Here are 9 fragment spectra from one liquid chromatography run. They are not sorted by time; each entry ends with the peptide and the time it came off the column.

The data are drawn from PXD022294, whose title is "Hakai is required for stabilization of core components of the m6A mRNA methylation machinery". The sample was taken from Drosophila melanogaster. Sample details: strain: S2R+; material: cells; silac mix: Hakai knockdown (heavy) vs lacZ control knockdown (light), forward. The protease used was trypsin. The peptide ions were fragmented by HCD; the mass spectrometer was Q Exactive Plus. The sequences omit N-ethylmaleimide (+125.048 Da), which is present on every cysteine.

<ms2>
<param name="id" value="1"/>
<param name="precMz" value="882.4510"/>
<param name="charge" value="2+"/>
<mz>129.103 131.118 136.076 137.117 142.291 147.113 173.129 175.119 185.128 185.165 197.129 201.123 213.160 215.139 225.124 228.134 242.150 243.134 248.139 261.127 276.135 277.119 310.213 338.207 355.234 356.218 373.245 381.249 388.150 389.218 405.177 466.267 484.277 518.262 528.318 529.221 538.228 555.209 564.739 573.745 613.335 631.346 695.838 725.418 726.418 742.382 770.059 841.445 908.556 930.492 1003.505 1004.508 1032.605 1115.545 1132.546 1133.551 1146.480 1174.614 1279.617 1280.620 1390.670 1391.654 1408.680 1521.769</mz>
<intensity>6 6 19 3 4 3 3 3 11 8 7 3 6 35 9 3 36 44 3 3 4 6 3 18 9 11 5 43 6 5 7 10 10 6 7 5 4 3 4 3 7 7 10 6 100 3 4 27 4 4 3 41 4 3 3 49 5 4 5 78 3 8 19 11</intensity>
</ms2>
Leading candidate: EILQFEYDPTFPVR[+10.0083] (99%)
Marked peaks:
185.128	y1
381.249	y3
528.318	y4
726.418	y6
841.445	y7
1004.508	y8
1133.551	y9
1280.620	y10
1408.680	y11
1521.769	y12
243.134	b2
356.218	b3
484.277	b4
631.346	b5
1115.545	y9-H2O
1390.670	y11-H2O
1391.654	y11-NH3
695.838	y11-H2O 2+
225.124	b2-H2O
338.207	b3-H2O
466.267	b4-H2O
613.335	b5-H2O
742.382	b6-H2O
215.139	a2
197.129	internal-PV
242.150	internal-LQ
248.139	internal-QF-CO
276.135	internal-QF
277.119	internal-FE
355.234	internal-ILQ
389.218	internal-LQF
405.177	internal-QFE
518.262	internal-LQFE
555.209	internal-FEYD
136.076	imm(Y)
RT (min): 138.6

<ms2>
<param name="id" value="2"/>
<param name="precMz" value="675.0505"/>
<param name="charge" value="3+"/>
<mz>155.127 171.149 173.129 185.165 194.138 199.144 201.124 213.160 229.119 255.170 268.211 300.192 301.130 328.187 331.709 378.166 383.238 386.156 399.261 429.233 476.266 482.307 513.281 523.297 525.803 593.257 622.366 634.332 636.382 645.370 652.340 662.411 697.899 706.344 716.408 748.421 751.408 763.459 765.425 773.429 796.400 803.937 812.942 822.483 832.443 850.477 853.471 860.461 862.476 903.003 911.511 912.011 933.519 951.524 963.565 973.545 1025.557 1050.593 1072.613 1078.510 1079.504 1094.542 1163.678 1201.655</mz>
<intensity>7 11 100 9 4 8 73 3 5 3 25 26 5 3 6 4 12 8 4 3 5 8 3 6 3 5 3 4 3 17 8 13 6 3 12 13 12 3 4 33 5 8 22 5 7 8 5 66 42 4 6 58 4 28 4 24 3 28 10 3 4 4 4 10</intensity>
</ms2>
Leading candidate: TVVVETGK[+8.0142]EVISGAYVDLK[+8.0142] (99%)
Marked peaks:
155.127	y1
268.211	y2
383.238	y3
482.307	y4
645.370	y5
716.408	y6
773.429	y7
860.461	y8
973.545	y9
1072.613	y10
1201.655	y11
697.899	y13 2+
748.421	y14 2+
812.942	y15 2+
862.476	y16 2+
912.011	y17 2+
201.124	b2
300.192	b3
399.261	b4
822.483	b8
951.524	b9
476.266	b9 2+
1050.593	b10
525.803	b10 2+
1163.678	b11
803.937	y15-H2O 2+
853.471	y16-H2O 2+
903.003	y17-H2O 2+
933.519	b9-H2O
173.129	a2
171.149	internal-VV-CO
185.165	internal-VI-CO
194.138	internal-GK[+8.0142]
199.144	internal-VV
213.160	internal-VI
229.119	internal-VE
328.187	internal-VVE
378.166	internal-YVD
429.233	internal-VVET
RT (min): 105.6

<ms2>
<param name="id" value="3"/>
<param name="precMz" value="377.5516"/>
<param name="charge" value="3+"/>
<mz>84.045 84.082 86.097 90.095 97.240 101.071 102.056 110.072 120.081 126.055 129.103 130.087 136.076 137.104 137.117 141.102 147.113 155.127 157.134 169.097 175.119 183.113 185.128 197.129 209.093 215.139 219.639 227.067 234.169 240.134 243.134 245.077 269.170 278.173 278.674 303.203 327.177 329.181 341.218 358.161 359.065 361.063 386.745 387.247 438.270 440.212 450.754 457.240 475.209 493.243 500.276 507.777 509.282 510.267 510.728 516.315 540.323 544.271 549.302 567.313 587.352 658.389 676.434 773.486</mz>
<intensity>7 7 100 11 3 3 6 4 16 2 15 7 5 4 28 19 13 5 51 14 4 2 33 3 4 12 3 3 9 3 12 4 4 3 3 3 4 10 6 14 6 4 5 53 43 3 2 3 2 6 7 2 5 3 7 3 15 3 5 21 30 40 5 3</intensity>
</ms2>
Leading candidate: IEDPK[+8.0142]TGLNK[+8.0142] (99%)
Marked peaks:
155.127	y1
269.170	y2
540.323	y5
676.434	y6
773.486	y7
387.247	y7 2+
509.282	y9 2+
243.134	b2
358.161	b3
137.117	y1-H2O
500.276	y9-H2O 2+
215.139	a2
84.045	imm(E-H2O)
86.097	imm(L/I)
102.056	imm(E)
RT (min): 25.1

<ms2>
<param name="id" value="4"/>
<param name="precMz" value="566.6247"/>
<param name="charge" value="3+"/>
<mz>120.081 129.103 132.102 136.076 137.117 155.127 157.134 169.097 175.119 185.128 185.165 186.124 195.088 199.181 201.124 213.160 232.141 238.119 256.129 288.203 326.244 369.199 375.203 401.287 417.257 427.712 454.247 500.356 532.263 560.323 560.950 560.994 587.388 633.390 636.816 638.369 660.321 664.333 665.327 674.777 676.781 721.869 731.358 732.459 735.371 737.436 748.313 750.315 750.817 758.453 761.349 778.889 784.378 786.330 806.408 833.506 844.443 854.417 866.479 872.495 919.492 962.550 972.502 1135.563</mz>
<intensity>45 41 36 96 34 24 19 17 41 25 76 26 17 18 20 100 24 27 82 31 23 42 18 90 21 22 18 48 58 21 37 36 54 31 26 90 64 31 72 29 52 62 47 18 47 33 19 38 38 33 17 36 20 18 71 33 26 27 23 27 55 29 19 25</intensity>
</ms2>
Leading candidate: [+42.0106]-VNIGHYQLAQYHGR (85%)
Marked peaks:
175.119	y1
232.141	y2
369.199	y3
532.263	y4
660.321	y5
731.358	y6
844.443	y7
972.502	y8
1135.563	y9
636.816	y10 2+
721.869	y12 2+
778.889	y13 2+
256.129	b2
854.417	b7
427.712	b7 2+
665.327	b11 2+
238.119	b2-H2O
560.950	precursor-NH3 3+
136.076	imm(Y)
RT (min): 80.9

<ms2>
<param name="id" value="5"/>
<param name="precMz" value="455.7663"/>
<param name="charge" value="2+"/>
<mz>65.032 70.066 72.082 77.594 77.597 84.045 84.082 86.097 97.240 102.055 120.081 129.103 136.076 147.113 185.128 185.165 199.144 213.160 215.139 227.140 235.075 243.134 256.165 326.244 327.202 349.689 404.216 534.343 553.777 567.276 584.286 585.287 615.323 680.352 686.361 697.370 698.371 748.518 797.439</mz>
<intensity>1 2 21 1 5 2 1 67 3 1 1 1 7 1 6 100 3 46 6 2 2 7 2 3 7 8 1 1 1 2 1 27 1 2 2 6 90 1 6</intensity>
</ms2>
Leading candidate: LVLEEAAR[+10.0083] (99%)
Marked peaks:
185.128	y1
256.165	y2
327.202	y3
585.287	y5
698.371	y6
349.689	y6 2+
797.439	y7
213.160	b2
326.244	b3
567.276	y5-H2O
185.165	a2
215.139	internal-LE-CO
243.134	internal-LE
72.082	imm(V)
84.045	imm(E-H2O)
86.097	imm(L/I)
102.055	imm(E)
RT (min): 48.4

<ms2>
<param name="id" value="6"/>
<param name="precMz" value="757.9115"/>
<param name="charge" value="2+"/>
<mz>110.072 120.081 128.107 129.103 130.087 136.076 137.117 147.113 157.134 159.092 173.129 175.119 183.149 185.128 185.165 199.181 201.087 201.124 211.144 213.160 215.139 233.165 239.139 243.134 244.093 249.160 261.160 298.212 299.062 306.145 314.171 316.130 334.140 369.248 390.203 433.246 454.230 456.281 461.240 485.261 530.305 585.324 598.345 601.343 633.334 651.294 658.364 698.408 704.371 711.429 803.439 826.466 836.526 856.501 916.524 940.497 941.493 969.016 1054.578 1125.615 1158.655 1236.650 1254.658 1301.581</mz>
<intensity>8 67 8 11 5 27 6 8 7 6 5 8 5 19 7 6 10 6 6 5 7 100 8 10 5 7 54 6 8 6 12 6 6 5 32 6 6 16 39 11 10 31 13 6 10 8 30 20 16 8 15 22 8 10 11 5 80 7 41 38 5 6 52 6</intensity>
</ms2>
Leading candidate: FIEAIDQIESALR[+10.0083] (99%)
Marked peaks:
185.128	y1
298.212	y2
369.248	y3
456.281	y4
585.324	y5
698.408	y6
826.466	y7
941.493	y8
1054.578	y9
1125.615	y10
1254.658	y11
261.160	b2
390.203	b3
461.240	b4
1236.650	y11-H2O
233.165	a2
433.246	a4
201.087	internal-EA
215.139	internal-IE-CO
243.134	internal-IE
244.093	internal-DQ
314.171	internal-IEA
120.081	imm(F)
RT (min): 147.0

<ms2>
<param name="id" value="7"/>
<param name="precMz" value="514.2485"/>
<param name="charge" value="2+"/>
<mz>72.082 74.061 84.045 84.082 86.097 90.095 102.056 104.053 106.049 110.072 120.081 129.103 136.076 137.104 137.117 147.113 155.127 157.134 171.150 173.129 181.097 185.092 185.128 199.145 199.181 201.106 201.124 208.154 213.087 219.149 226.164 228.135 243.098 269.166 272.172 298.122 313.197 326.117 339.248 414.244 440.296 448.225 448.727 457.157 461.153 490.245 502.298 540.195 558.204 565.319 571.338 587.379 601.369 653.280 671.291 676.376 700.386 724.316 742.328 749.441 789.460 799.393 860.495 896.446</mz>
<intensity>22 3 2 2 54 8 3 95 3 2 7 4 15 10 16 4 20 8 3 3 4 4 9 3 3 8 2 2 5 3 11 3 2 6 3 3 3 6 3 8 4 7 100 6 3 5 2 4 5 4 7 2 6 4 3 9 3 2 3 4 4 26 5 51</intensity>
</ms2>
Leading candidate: MPCMTIAK[+8.0142] (99%)
Marked peaks:
155.127	y1
226.164	y2
339.248	y3
440.296	y4
571.338	y5
799.393	y6
896.446	y7
448.727	y7 2+
457.157	b3
137.117	y1-H2O
208.154	y2-H2O
201.106	a2
157.134	internal-IA-CO
185.128	internal-IA
298.122	internal-PC-CO
326.117	internal-PC
461.153	internal-CMT
558.204	internal-PCMT
671.291	internal-PCMTI
742.328	internal-PCMTIA
74.061	imm(T)
86.097	imm(L/I)
104.053	imm(M)
RT (min): 77.7

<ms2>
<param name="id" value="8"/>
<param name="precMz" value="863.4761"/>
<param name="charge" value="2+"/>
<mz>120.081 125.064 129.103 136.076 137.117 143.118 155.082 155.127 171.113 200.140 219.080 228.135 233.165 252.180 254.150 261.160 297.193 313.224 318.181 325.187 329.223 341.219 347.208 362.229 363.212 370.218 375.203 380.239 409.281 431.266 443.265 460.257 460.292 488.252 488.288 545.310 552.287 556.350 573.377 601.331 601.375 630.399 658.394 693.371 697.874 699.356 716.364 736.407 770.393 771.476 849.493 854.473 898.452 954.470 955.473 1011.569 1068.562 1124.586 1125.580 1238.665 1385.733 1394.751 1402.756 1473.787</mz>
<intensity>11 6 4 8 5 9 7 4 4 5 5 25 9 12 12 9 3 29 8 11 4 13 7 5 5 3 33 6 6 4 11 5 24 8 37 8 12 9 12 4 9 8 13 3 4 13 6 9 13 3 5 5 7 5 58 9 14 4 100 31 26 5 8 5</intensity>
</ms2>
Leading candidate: IGGIFIGIGQAFGDQPK[+8.0142] (99%)
Marked peaks:
155.127	y1
252.180	y2
380.239	y3
552.287	y5
699.356	y6
770.393	y7
898.452	y8
955.473	y9
1068.562	y10
1125.580	y11
1238.665	y12
1385.733	y13
693.371	y13 2+
171.113	b2
228.135	b3
341.219	b4
488.288	b5
601.375	b6
658.394	b7
771.476	b8
137.117	y1-H2O
362.229	y3-H2O
363.212	y3-NH3
143.118	a2
200.140	a3
313.224	a4
460.292	a5
573.377	a6
630.399	a7
854.473	precursor-H2O 2+
233.165	internal-IF-CO
261.160	internal-IF
318.181	internal-GIF
375.203	internal-GGIF
431.266	internal-GIFI
120.081	imm(F)
RT (min): 141.2

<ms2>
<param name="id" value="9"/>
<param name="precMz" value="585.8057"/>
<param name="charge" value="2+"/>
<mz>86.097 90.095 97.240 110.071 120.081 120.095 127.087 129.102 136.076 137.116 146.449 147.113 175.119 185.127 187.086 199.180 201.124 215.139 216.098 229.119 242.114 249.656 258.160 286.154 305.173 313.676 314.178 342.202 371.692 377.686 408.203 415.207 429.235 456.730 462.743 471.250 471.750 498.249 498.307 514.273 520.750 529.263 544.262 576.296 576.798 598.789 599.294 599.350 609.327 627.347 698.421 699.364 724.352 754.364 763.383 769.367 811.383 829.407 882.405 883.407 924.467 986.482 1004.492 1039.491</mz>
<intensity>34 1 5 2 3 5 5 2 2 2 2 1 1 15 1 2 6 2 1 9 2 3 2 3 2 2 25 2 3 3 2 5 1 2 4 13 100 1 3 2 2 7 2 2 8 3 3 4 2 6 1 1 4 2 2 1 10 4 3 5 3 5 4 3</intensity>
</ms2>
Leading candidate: LDISDEFR[+10.0083]R[+10.0083] (99%)
Marked peaks:
185.127	y1
498.307	y3
627.347	y4
314.178	y4 2+
371.692	y5 2+
829.407	y6
415.207	y6 2+
471.750	y7 2+
529.263	y8 2+
229.119	b2
342.202	b3
429.235	b4
544.262	b5
986.482	b8
305.173	y4-H2O 2+
462.743	y7-H2O 2+
520.750	y8-NH3 2+
201.124	a2
576.798	precursor-H2O 2+
86.097	imm(L/I)
120.081	imm(F)
RT (min): 69.1